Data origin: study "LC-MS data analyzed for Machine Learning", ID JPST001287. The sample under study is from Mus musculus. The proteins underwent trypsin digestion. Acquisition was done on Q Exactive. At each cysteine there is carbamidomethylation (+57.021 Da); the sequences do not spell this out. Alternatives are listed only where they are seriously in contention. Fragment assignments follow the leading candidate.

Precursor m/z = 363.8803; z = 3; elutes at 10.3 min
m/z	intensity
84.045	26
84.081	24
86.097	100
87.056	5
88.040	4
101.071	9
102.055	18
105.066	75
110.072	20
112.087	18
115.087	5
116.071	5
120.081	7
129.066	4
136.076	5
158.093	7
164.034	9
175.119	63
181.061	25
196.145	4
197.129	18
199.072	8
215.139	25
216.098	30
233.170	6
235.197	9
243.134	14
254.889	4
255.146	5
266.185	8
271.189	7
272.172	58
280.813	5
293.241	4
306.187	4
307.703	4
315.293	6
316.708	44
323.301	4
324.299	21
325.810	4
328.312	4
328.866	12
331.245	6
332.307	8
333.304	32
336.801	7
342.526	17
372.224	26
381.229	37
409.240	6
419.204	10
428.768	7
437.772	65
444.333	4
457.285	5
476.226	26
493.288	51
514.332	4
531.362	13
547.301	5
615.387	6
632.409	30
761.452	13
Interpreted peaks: 175.119 y1, 331.245 y2, 444.333 y3, 531.362 y4, 266.185 y4 2+, 632.409 y5, 316.708 y5 2+, 761.452 y6, 381.229 y6 2+, 437.772 y7 2+, 216.098 b2, 158.093 y1-NH3, 514.332 y4-NH3, 615.387 y5-NH3, 307.703 y5-H2O 2+, 372.224 y6-H2O 2+, 428.768 y7-H2O 2+, 493.288 y8-NH3 2+, 199.072 b2-NH3, 215.139 internal LE-CO, 243.134 internal LE, 84.045 Imm-E-H2O, 86.097 Imm-L/I, 101.071 Imm-Q, 102.055 Imm-E, 112.087 Imm-R-NH3
Proposed sequence: SQLETSLK(me2)R - fairly high, 90%
Modified residues: dimethylation on K8; Bond coverage: 7 of 8; Protein match: Aflatoxin B1 aldehyde reductase member 2 (Akr7a2, Q8CG76); Residues: 129-137; Taxon: Mus musculus; Neutral mass: 1088.619 Da; Residues whose order the peaks leave open: S1-Q2